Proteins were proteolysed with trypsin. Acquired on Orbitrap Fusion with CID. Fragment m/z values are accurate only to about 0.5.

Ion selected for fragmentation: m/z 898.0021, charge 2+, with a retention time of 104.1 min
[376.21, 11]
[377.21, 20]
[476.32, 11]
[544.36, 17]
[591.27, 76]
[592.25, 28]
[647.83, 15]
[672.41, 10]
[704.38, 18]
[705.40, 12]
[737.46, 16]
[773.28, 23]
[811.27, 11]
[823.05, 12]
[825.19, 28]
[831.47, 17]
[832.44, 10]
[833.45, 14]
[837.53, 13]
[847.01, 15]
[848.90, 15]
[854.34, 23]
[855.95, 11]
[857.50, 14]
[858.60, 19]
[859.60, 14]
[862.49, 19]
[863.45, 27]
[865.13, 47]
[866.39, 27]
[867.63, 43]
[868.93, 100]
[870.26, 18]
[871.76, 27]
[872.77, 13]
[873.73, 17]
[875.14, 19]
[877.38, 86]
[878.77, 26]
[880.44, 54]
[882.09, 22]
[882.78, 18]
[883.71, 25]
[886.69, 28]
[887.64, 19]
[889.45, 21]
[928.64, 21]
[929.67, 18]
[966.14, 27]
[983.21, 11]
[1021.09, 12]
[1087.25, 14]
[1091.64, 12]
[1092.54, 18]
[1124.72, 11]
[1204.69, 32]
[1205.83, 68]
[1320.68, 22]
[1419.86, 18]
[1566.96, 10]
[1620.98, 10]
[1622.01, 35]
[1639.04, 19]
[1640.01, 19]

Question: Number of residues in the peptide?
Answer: The peptide is 13 residues long.

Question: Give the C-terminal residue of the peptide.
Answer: R = arginine.

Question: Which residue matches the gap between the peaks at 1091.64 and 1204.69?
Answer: Taking the difference yields 113.05, in agreement with leucine or isoleucine (L/I), residue mass 113.08.

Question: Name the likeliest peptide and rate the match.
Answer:
* [+229.1629]-FVDLYGAQK[+42.0106]IVDR - 99%

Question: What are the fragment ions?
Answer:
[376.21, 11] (?)
[377.21, 20] (b1)
[476.32, 11] (b2)
[544.36, 17] (?)
[591.27, 76] (b3)
[592.25, 28] (b3 iso1)
[647.83, 15] (?)
[672.41, 10] (y5)
[704.38, 18] (b4)
[705.40, 12] (?)
[737.46, 16] (?)
[773.28, 23] (?)
[811.27, 11] (?)
[823.05, 12] (?)
[825.19, 28] (?)
[831.47, 17] (?)
[832.44, 10] (?)
[833.45, 14] (?)
[837.53, 13] (?)
[847.01, 15] (?)
[848.90, 15] (?)
[854.34, 23] (?)
[855.95, 11] (?)
[857.50, 14] (?)
[858.60, 19] (?)
[859.60, 14] (?)
[862.49, 19] (?)
[863.45, 27] (?)
[865.13, 47] (?)
[866.39, 27] (?)
[867.63, 43] (b5)
[868.93, 100] (?)
[870.26, 18] (?)
[871.76, 27] (y7)
[872.77, 13] (y7 iso1)
[873.73, 17] (?)
[875.14, 19] (?)
[877.38, 86] (?)
[878.77, 26] (?)
[880.44, 54] (?)
[882.09, 22] (?)
[882.78, 18] (?)
[883.71, 25] (?)
[886.69, 28] (?)
[887.64, 19] (?)
[889.45, 21] (?)
[928.64, 21] (y8)
[929.67, 18] (?)
[966.14, 27] (?)
[983.21, 11] (?)
[1021.09, 12] (?)
[1087.25, 14] (?)
[1091.64, 12] (y9)
[1092.54, 18] (?)
[1124.72, 11] (?)
[1204.69, 32] (y10)
[1205.83, 68] (?)
[1320.68, 22] (?)
[1419.86, 18] (?)
[1566.96, 10] (?)
[1620.98, 10] (b12)
[1622.01, 35] (?)
[1639.04, 19] (?)
[1640.01, 19] (?)

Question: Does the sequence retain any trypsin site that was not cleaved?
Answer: No, none.

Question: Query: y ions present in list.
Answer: y5, y7, y8, y9 and y10.

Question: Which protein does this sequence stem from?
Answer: Trifunctional enzyme subunit alpha, mitochondrial (HADHA, P40939), residues 720 to 732.

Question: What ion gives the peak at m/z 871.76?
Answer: The signal at m/z 871.76 is annotated y7: the last 7 residues (AQKIVDR), charge 1+.